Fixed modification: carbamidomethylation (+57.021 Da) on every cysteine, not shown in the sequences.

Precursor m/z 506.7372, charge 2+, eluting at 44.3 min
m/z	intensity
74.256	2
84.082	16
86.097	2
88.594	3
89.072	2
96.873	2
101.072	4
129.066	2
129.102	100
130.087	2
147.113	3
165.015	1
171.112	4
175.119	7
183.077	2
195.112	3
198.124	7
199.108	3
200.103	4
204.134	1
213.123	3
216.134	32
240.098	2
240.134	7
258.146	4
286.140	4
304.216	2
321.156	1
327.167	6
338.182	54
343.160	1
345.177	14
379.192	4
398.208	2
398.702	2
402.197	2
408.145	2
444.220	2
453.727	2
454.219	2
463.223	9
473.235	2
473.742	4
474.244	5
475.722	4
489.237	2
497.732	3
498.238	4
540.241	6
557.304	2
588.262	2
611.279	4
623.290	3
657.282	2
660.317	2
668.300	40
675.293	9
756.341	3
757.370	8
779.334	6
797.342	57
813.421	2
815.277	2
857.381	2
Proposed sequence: SKEGASDYR
Estimated confidence: 0.99
Elemental formula: C41H65N13O17 | Monoisotopic mass: 1011.4621 Da | Explained intensity: 59% | Bond coverage: 7 of 8 | Order not shown by the fragments: S6-D7
Assignments:
74.256	2	?
84.082	16	K-NH3 immonium
86.097	2	?
88.594	3	?
89.072	2	?
96.873	2	?
101.072	4	int GA-CO
129.066	2	int GA
129.102	100	?
130.087	2	?
147.113	3	?
165.015	1	?
171.112	4	?
175.119	7	y1
183.077	2	?
195.112	3	?
198.124	7	b2-H2O
199.108	3	b2-NH3
200.103	4	?
204.134	1	?
213.123	3	?
216.134	32	b2
240.098	2	?
240.134	7	int KE-H2O
258.146	4	int KE
286.140	4	?
304.216	2	?
321.156	1	y2-NH3
327.167	6	b3-H2O
338.182	54	y2
343.160	1	?
345.177	14	b3
379.192	4	?
398.208	2	?
398.702	2	?
402.197	2	b4
408.145	2	?
444.220	2	?
453.727	2	?
454.219	2	y8-H2O^2+
463.223	9	y8^2+
473.235	2	b5
473.742	4	?
474.244	5	?
475.722	4	?
489.237	2	?
497.732	3	prec-H2O^2+
498.238	4	?
540.241	6	y4
557.304	2	?
588.262	2	?
611.279	4	y5
623.290	3	?
657.282	2	b7-H2O
660.317	2	?
668.300	40	y6
675.293	9	b7
756.341	3	?
757.370	8	?
779.334	6	y7-H2O
797.342	57	y7
813.421	2	?
815.277	2	?
857.381	2	?

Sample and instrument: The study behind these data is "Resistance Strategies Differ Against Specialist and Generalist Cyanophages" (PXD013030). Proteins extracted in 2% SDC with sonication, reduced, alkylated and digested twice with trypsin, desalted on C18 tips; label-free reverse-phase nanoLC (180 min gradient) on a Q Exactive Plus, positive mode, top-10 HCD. The sample: organism: Synechococcus; treatment: cyanophage infection. The proteins had been digested by trypsin. The data were collected using HCD fragmentation.